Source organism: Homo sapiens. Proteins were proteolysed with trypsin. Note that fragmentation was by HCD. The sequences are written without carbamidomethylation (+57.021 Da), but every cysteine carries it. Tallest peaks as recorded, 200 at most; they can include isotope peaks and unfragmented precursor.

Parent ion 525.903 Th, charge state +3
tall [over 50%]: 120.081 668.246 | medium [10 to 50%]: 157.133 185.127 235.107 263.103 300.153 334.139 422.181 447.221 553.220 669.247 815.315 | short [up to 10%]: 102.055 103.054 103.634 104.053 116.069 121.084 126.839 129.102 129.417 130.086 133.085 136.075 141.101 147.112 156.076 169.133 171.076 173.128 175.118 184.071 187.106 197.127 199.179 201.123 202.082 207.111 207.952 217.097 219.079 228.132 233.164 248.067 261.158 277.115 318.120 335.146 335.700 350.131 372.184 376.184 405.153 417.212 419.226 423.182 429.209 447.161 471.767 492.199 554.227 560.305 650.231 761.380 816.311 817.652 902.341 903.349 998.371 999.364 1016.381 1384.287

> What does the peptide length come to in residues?
Length: 13 residues.

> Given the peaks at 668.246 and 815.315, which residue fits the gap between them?
The gap is 147.069, which matches phenylalanine (F), residue mass 147.068.

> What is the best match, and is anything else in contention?
IADFLNSFDMSCR [99%]

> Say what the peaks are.
mz,ion
120.081,imm(F)
668.246,y5
553.220,y4
422.181,y3
669.247,y5 13C
447.221,b4
185.127,b2
157.133,a2
263.103,internal-DF
815.315,y6
235.107,internal-SF
334.139,internal-ADF
300.153,b3
419.226,a4
207.111,internal-SF-CO
902.341,y7
175.118,y1
104.053,imm(M)
233.164,internal-FL-CO
1016.381,y8
554.227,y4 13C
998.371,y8-H2O
202.082,internal-NS
121.084,imm(F) 13C
335.146,internal-ADF 13C
219.079,internal-MS
423.182,y3 13C
405.153,y3-NH3
376.184,internal-DFL
261.158,internal-FL
761.380,b7
560.305,b5
903.349,y7 13C
277.115,y4++
650.231,y5-H2O
318.120,y2-NH3
350.131,internal-SFD
184.071,internal-NS-H2O
228.132,internal-LN
429.209,b4-H2O
217.097,internal-SF-H2O
248.067,internal-SC

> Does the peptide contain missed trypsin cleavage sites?
There are none.

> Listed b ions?
b2, b3, b4, b5 and b7.